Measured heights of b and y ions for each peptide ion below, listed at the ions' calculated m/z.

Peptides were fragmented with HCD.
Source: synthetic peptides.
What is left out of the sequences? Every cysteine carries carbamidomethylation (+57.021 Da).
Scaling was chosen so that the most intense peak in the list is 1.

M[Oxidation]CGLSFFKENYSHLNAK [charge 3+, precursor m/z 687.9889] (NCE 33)
- 877.947 | 1.00 (y15²⁺)
- 308.073 | 0.81 (b2)
- 147.113 | 0.79 (y1)
- 1075.517 | 0.73 (y9)
- 332.193 | 0.70 (y3)
- 365.095 | 0.65 (b3)
- 792.894 | 0.59 (y13²⁺)
- 602.309 | 0.59 (y10²⁺)
- 946.474 | 0.59 (y8)
- 669.368 | 0.56 (y6)
- 445.277 | 0.45 (y4)
- 832.431 | 0.44 (y7)
- 218.150 | 0.42 (y2)
- 675.844 | 0.41 (y11²⁺)
- 957.962 | 0.38 (y16²⁺)
- 749.378 | 0.38 (y12²⁺)
- 582.336 | 0.34 (y5)
- 849.436 | 0.19 (y14²⁺)
- 473.741 | 0.10 (y8²⁺)
- 291.672 | 0.08 (y5²⁺)

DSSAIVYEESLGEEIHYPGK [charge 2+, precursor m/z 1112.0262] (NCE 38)
- 361.135 | 1.00 (b4)
- 301.187 | 0.98 (y3)
- 474.219 | 0.52 (b5)
- 464.250 | 0.33 (y4)
- 290.098 | 0.28 (b3)
- 204.134 | 0.25 (y2)
- 601.309 | 0.23 (y5)
- 203.066 | 0.20 (b2)
- 147.113 | 0.11 (y1)
- 573.288 | 0.08 (b6)
- 1029.500 | 0.08 (y9)
- 714.393 | 0.08 (y6)
- 1229.616 | 0.07 (y11)
- 843.436 | 0.04 (y7)
- 736.351 | 0.03 (b7)
- 1142.584 | 0.03 (y10)

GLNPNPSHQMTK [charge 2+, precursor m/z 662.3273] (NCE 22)
- 520.253 | 1.00 (y9²⁺)
- 1039.499 | 0.55 (y9)
- 577.275 | 0.53 (y10²⁺)
- 828.403 | 0.31 (y7)
- 285.156 | 0.19 (b3)
- 171.113 | 0.09 (b2)
- 248.160 | 0.06 (y2)
- 1076.494 | 0.05 (b10)
- 1177.542 | 0.05 (b11)
- 1153.542 | 0.04 (y10)
- 644.318 | 0.04 (y5)
- 147.113 | 0.04 (y1)
- 496.251 | 0.04 (b5)
- 633.817 | 0.03 (y11²⁺)
- 945.454 | 0.03 (b9)
- 471.727 | 0.03 (y8²⁺)
- 379.201 | 0.03 (y3)

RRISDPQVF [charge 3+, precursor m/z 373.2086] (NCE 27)
- 427.236 | 1.00 (b7²⁺)
- 314.680 | 0.78 (b5²⁺)
- 166.086 | 0.38 (y1)
- 628.353 | 0.15 (b5)
- 476.770 | 0.15 (b8²⁺)
- 363.206 | 0.07 (b6²⁺)
- 853.464 | 0.04 (b7)
- 265.155 | 0.04 (y2)

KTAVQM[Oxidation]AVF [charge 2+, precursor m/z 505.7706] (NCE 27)
- 746.387 | 1.00 (b7)
- 338.178 | 0.78 (b6²⁺)
- 845.455 | 0.69 (b8)
- 166.086 | 0.68 (y1)
- 373.697 | 0.48 (b7²⁺)
- 675.349 | 0.29 (b6)
- 265.155 | 0.14 (y2)
- 528.314 | 0.11 (b5)
- 400.255 | 0.08 (b4)
- 423.231 | 0.07 (b8²⁺)
- 264.661 | 0.05 (b5²⁺)
- 301.187 | 0.01 (b3)
- 230.150 | 0.01 (b2)
- 483.227 | 0.01 (y4)
- 336.192 | 0.01 (y3)

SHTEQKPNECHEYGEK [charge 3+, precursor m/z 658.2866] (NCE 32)
- 225.098 | 1.00 (b2)
- 874.881 | 0.67 (y14²⁺)
- 1262.511 | 0.48 (y10)
- 631.759 | 0.21 (y10²⁺)
- 695.806 | 0.17 (y11²⁺)
- 496.240 | 0.14 (y4)
- 147.113 | 0.13 (y1)
- 333.177 | 0.12 (y3)
- 326.146 | 0.11 (b3)
- 824.357 | 0.11 (y13²⁺)
- 625.283 | 0.10 (y5)
- 913.874 | 0.10 (b15²⁺)
- 922.372 | 0.08 (y7)
- 1165.458 | 0.08 (y9)
- 762.342 | 0.07 (y6)
- 739.310 | 0.07 (b12²⁺)
- 674.789 | 0.07 (b11²⁺)
- 167.092 | 0.07 (y3²⁺)
- 583.233 | 0.06 (y9²⁺)
- 583.247 | 0.06 (b5)
- 455.188 | 0.05 (b4)
- 1051.415 | 0.05 (y8)
- 606.259 | 0.05 (b10²⁺)
- 820.842 | 0.04 (b13²⁺)

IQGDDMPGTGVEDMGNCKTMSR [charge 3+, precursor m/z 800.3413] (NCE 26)
- 870.379 | 1.00 (y16²⁺)
- 1079.437 | 0.88 (y20²⁺)
- 242.150 | 0.22 (b2)
- 935.899 | 0.17 (y17²⁺)
- 993.413 | 0.08 (y18²⁺)
- 742.818 | 0.06 (y13²⁺)
- 1050.926 | 0.06 (y19²⁺)
- 1084.470 | 0.05 (y9)
- 1328.539 | 0.04 (y11)
- 1143.466 | 0.04 (y21²⁺)
- 821.853 | 0.04 (y15²⁺)
- 953.429 | 0.04 (y8)
- 793.342 | 0.04 (y14²⁺)
- 660.266 | 0.03 (b6)
- 1484.629 | 0.03 (y13)
- 1739.751 | 0.03 (y16)
- 494.239 | 0.03 (y4)
- 1199.497 | 0.03 (y10)
- 529.225 | 0.03 (b5)
- 299.171 | 0.03 (b3)
- 414.198 | 0.02 (b4)
- 664.773 | 0.02 (y11²⁺)
- 542.738 | 0.01 (y9²⁺)
- 1642.698 | 0.01 (y15)
- 600.252 | 0.01 (y10²⁺)
- 1315.547 | 0.01 (b13)
- 175.119 | 0.01 (y1)

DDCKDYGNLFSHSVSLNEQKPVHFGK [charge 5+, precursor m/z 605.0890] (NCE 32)
- 684.383 | 1.00 (y6)
- 351.203 | 0.36 (y3)
- 147.113 | 0.32 (y1)
- 569.637 | 0.28 (y15³⁺)
- 204.134 | 0.28 (y2)
- 785.423 | 0.25 (y14²⁺)
- 897.468 | 0.24 (y16²⁺)
- 853.952 | 0.22 (y15²⁺)
- 741.907 | 0.21 (y13²⁺)
- 592.315 | 0.20 (y10²⁺)
- 488.262 | 0.20 (y4)
- 647.671 | 0.19 (y17³⁺)
- 692.373 | 0.18 (y12²⁺)
- 535.293 | 0.16 (y9²⁺)
- 634.214 | 0.16 (b5)
- 723.380 | 0.15 (y19³⁺)
- 812.478 | 0.13 (y7)
- 231.061 | 0.13 (b2)
- 519.187 | 0.08 (b4)
- 342.695 | 0.07 (y6²⁺)
- 648.857 | 0.07 (y11²⁺)
- 470.772 | 0.07 (y8²⁺)
- 391.092 | 0.05 (b3)

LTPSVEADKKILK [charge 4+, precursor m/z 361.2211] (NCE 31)
- 147.113 | 1.00 (y1)
- 187.144 | 0.90 (y3²⁺)
- 215.139 | 0.54 (b2)
- 260.197 | 0.50 (y2)
- 565.843 | 0.47 (y10²⁺)
- 409.915 | 0.41 (y11³⁺)
- 315.239 | 0.36 (y5²⁺)
- 501.376 | 0.29 (y4)
- 472.792 | 0.27 (y8²⁺)
- 408.271 | 0.26 (y7²⁺)
- 944.578 | 0.23 (y8)
- 522.327 | 0.23 (y9²⁺)
- 815.535 | 0.21 (y7)
- 629.471 | 0.18 (y5)
- 373.281 | 0.18 (y3)
- 372.753 | 0.12 (y6²⁺)
- 744.498 | 0.11 (y6)
- 614.369 | 0.08 (y11²⁺)
- 698.372 | 0.06 (b7)
- 210.495 | 0.05 (y5³⁺)

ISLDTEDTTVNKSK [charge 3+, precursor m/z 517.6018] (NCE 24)
- 719.357 | 1.00 (y13²⁺)
- 675.841 | 0.72 (y12²⁺)
- 619.299 | 0.26 (y11²⁺)
- 201.123 | 0.25 (b2)
- 561.786 | 0.12 (y10²⁺)
- 511.262 | 0.09 (y9²⁺)
- 147.113 | 0.03 (y1)
- 476.283 | 0.03 (y4)
- 575.351 | 0.03 (y5)
- 892.473 | 0.03 (y8)
- 702.846 | 0.03 (b13²⁺)
- 777.446 | 0.02 (y7)
- 234.145 | 0.02 (y2)

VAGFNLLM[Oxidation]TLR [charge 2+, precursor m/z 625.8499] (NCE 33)
- 649.370 | 1.00 (y5)
- 876.497 | 0.70 (y7)
- 171.113 | 0.58 (b2)
- 1080.587 | 0.54 (y9)
- 536.286 | 0.53 (y4)
- 228.134 | 0.52 (b3)
- 762.454 | 0.42 (y6)
- 389.251 | 0.25 (y3)
- 175.119 | 0.25 (y1)
- 1151.624 | 0.16 (y10)
- 1023.566 | 0.13 (y8)
- 288.203 | 0.09 (y2)
- 375.203 | 0.08 (b4)
- 512.286 | 0.06 (y8²⁺)
- 489.246 | 0.05 (b5)
- 576.316 | 0.05 (y10²⁺)
- 602.330 | 0.05 (b6)
- 438.752 | 0.04 (y7²⁺)
- 381.731 | 0.02 (y6²⁺)
- 540.797 | 0.02 (y9²⁺)
- 325.189 | 0.02 (y5²⁺)
- 715.414 | 0.01 (b7)